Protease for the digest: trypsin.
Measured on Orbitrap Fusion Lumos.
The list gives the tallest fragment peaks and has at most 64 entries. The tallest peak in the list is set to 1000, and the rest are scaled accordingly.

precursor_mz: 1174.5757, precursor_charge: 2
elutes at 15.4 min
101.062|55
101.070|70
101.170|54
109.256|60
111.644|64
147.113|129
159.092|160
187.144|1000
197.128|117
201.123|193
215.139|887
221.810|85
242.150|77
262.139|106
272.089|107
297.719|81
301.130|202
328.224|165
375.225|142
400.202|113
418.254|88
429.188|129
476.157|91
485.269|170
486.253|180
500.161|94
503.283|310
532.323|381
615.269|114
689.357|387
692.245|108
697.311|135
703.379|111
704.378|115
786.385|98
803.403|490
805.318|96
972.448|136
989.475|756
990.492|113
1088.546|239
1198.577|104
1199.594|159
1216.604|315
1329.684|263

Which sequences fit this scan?
TLISSSDDAEIQVWNWQLDK
Conf.: high, 99%

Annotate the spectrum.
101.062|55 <n/a>
101.070|70 <imm Q>
101.170|54 <n/a>
109.256|60 <n/a>
111.644|64 <n/a>
147.113|129 <y1>
159.092|160 <imm W>
187.144|1000 <a2>
197.128|117 <b2-H2O>
201.123|193 <IS internal>
215.139|887 <b2>
221.810|85 <n/a>
242.150|77 <IQ internal>
262.139|106 <y2>
272.089|107 <n/a>
297.719|81 <n/a>
301.130|202 <WN internal>
328.224|165 <b3>
375.225|142 <y3>
400.202|113 <n/a>
418.254|88 <n/a>
429.188|129 <NWQ internal>
476.157|91 <n/a>
485.269|170 <y4-H2O>
486.253|180 <y4-NH3>
500.161|94 <n/a>
503.283|310 <y4>
532.323|381 <n/a>
615.269|114 <WNWQ internal>
689.357|387 <y5>
692.245|108 <n/a>
697.311|135 <n/a>
703.379|111 <n/a>
704.378|115 <n/a>
786.385|98 <y6-NH3>
803.403|490 <y6>
805.318|96 <n/a>
972.448|136 <y7-NH3>
989.475|756 <y7>
990.492|113 <n/a>
1088.546|239 <y8>
1198.577|104 <y9-H2O>
1199.594|159 <y9-NH3>
1216.604|315 <y9>
1329.684|263 <y10>

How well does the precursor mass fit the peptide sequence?
The theoretical value, m/z 1174.5739, yields a relative error of +1.6 ppm.